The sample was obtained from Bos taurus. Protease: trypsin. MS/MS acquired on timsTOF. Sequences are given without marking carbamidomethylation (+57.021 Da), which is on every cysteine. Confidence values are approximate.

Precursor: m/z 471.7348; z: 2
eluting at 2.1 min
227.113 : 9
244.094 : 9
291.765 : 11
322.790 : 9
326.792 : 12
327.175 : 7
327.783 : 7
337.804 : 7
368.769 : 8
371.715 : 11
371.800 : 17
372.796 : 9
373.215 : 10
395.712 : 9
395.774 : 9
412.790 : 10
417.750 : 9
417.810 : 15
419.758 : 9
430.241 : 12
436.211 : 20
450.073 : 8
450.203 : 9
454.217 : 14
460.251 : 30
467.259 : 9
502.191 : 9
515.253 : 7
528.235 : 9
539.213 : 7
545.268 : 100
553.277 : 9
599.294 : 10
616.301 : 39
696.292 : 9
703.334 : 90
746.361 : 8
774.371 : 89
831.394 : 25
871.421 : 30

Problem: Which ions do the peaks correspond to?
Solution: y_5 (545.268), y_7 (703.334), y_8 (774.371), y_6 (616.301), y_9 (871.421), y_9++ (436.211), y_5-NH3 (528.235)

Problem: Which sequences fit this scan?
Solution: APASAPSADR [99%]